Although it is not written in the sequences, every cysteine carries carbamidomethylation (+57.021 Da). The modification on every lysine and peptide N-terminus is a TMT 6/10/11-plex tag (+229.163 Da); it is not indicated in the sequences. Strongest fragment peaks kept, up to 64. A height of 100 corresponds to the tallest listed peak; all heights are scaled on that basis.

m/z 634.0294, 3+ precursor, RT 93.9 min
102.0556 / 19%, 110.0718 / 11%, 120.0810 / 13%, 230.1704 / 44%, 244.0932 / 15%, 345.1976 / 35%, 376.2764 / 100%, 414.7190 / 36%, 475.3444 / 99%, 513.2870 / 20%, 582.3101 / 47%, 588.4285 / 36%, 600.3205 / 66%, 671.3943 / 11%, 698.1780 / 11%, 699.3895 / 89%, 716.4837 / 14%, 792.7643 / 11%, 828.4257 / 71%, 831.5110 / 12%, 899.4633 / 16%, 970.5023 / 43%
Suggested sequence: DPASVEAAVDQLVK [99%]
Modifications: only the fixed ones | Elemental formula: C78[13C]8H144N18[15N]2O27 | Explained intensity: 90% | Bond coverage: 12 of 13 | Taxon: Danio rerio | Measured neutral mass: 1899.066 Da | Order taken from the database: P2-A3
Ion assignments: 376.2764 -> y1, 475.3444 -> y2, 699.3895 -> b5, 828.4257 -> b6, 600.3205 -> b4, 582.3101 -> b4-H2O, 230.1704 -> whole tag, 970.5023 -> b8, 588.4285 -> y3, 345.1976 -> b1, 513.2870 -> b3, 102.0556 -> immonium E, 899.4633 -> b7, 244.0932 -> DQ internal, 716.4837 -> y4, 831.5110 -> y5, 671.3943 -> a5

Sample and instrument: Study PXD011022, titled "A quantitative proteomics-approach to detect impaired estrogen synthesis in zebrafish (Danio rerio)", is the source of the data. The biological source of the sample is Danio rerio. Recorded for this sample: material: liver; time: 21 days exposure. Proteins were digested with trypsin. These spectra were measured on Q Exactive.